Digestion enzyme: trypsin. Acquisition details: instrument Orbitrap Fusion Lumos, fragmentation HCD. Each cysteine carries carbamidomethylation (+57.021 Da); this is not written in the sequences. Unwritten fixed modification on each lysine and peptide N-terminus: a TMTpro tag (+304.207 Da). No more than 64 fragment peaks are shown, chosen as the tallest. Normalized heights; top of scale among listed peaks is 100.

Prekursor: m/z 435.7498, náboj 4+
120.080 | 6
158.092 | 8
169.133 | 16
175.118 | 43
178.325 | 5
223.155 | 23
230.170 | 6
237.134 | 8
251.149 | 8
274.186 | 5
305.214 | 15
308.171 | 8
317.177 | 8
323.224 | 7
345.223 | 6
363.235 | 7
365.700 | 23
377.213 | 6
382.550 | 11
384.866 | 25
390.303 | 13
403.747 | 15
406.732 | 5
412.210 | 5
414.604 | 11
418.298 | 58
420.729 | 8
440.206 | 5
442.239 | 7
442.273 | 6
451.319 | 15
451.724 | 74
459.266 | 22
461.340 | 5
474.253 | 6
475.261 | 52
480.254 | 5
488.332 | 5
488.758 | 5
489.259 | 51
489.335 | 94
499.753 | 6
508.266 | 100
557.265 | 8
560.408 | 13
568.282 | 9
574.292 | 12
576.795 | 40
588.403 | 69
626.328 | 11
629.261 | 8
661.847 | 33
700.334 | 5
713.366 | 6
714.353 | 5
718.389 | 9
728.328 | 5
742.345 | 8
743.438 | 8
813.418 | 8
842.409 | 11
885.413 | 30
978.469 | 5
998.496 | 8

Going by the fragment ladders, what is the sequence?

Precursor m/z 435.7498, charge 4+, neutral mass 1738.970 Da.

y series, read from the C-terminus, beginning at water plus a proton (19.018):
y1 175.118: +156.100 = R
y2 274.186: +99.068 = V
y3 345.223: +71.037 = A
y4 459.266: +114.043 = N
y5 574.292: +115.026 = D
Difference between MH+ and the last y ion: 1165.69 = a stretch that the mass alone does not identify

b series from the N-terminal end, starting value H+ (1.007):
b1 418.298: +417.291 = L/I with the terminal +304.21
b2 489.335: +71.037 = A
b3 588.403: +99.068 = V

Joining the ladders at b 588.403 and y 574.292: 578.29 = a stretch that the mass alone does not identify

Reading, N- to C-terminus: LAV{578.29}DNAVR (unresolved stretches are given as masses). L = Leu or Ile.

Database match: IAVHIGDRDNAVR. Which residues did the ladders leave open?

578.29 Da is HIGDR, whose residues add up to 578.292.
Total: 1738.976 Da calculated, 1738.970 Da from the precursor.

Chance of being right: 99%
Fragment annotation:
m/z 158.09: y1-NH3
m/z 175.12: y1
m/z 223.16: int HI-CO
m/z 237.13: int VH
m/z 251.15: int HI
m/z 274.19: y2
m/z 305.21: tag ion
m/z 308.17: int AVH
m/z 345.22: y3
m/z 363.24: b4++
m/z 365.70: y6++
m/z 384.87: y10+++
m/z 390.30: a1
m/z 418.30: b1
m/z 442.24: y4-NH3
m/z 451.72: y8++
m/z 459.27: y4
m/z 461.34: a2
m/z 489.34: b2
m/z 499.75: y9-NH3++
m/z 508.27: y9++
m/z 557.27: y5-NH3
m/z 560.41: a3
m/z 568.28: y10-NH3++
m/z 574.29: y5
m/z 576.80: y10++
m/z 588.40: b3
m/z 626.33: y11++
m/z 661.85: y12++
m/z 713.37: y6-NH3
m/z 885.41: y8-NH3
m/z 998.50: y9-NH3